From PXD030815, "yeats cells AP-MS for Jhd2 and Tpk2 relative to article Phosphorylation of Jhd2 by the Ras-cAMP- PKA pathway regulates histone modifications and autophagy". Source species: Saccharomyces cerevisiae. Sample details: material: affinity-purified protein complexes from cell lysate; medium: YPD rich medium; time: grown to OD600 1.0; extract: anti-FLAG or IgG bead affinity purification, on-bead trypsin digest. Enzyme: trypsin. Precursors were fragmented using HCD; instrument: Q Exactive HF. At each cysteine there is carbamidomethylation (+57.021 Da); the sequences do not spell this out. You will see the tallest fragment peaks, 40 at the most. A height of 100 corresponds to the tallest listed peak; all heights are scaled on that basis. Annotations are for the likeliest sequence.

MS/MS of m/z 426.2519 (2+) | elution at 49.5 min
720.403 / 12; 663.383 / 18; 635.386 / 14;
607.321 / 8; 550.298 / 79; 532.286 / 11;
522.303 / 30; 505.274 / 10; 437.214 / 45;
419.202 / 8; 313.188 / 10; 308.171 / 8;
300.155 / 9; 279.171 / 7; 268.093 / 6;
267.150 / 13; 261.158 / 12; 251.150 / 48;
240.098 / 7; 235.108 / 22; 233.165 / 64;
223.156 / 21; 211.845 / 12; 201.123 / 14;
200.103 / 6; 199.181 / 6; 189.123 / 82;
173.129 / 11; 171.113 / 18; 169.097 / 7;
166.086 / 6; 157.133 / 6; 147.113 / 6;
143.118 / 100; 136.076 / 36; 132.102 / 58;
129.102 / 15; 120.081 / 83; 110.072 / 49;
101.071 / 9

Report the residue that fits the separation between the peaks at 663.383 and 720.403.
The residue mass of glycine (G) is 57.021, which matches the gap of 57.020.

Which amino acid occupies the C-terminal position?
Leucine or isoleucine [L/I].

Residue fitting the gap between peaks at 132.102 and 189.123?
Gap of 57.021 observed, consistent with residue mass 57.021 for glycine (G).

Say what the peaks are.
{"y2+": 189.123, "b5+": 550.298, "y1+": 132.102, "H immonium": 110.072, "b2+": 251.150, "b4+": 437.214, "a5+": 522.303, "a2+": 223.156, "y2-H2O+": 171.113, "b6+": 663.383, "a6+": 635.386, "b7+": 720.403, "b5-H2O+": 532.286, "int LGE": 300.155, "b4-H2O+": 419.202, "b3+": 308.171}

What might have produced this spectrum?
HLGELLGI (confidence 99%)